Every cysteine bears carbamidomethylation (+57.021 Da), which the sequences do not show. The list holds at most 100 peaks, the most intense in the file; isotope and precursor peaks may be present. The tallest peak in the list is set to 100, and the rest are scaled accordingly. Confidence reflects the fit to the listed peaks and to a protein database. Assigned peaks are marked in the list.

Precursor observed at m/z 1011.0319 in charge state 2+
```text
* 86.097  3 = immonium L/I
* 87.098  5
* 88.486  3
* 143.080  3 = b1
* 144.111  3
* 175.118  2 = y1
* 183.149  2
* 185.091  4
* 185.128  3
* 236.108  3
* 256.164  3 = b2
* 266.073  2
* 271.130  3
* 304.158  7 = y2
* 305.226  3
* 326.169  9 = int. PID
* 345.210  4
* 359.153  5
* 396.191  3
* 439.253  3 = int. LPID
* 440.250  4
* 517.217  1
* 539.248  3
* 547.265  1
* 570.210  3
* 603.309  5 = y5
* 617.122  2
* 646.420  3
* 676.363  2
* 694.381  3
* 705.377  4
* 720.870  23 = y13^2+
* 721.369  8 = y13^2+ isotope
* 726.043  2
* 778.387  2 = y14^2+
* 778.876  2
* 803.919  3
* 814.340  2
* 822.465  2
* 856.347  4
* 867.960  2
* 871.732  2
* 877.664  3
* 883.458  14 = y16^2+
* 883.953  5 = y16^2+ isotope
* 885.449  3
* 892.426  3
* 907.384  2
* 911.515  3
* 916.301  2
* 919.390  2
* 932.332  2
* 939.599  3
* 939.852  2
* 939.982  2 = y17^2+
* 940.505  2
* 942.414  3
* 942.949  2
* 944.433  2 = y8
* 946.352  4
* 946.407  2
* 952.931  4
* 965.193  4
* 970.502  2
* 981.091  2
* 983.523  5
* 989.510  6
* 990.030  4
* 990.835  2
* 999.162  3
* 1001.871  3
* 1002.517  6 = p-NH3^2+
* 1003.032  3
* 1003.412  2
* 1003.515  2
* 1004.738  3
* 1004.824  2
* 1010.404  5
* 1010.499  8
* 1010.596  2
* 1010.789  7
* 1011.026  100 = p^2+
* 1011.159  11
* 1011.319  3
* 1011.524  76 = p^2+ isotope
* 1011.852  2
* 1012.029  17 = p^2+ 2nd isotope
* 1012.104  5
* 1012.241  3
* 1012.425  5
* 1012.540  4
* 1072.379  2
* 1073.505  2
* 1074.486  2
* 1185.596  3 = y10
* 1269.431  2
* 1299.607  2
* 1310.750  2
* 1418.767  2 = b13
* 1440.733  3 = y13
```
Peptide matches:
- (carb)-VLPIDPSAIKPEDIGEER (prob. 85%)
- none of these (prob. 15%)
Theoretical neutral mass: 2020.0477 Da; Precursor mass error: +0.8 ppm; Share of listed intensity explained: 56%; Backbone bonds with an ion: 9 of 17; Source protein: DUF302 domain-containing protein (HFX_0694, I3R2F7); Position in protein: 2-19; Protein's organism: Haloferax mediterranei; Residues the ladder does not order: P3-I4, P6-A8, I9-K10, P11-D13, I14-E16

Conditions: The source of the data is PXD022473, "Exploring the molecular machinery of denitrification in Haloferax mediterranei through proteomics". This one is from Haloferax mediterranei ATCC 33500. The sample: strain: R-4 (ATCC 33500); material: membrane fraction (detergent micelles); genotype: wild type; treatment: anaerobic with 50 mM nitrate (denitrifying); time: 6 days anaerobic incubation; medium: 20% salt water with 0.5% yeast extract; extract: Triton X-100 solubilised membrane proteins; method: reversed-phase peptide LC, positive ESI QTOF, Auto MS/MS. Protease for the digest: trypsin. The fragments were produced by CID.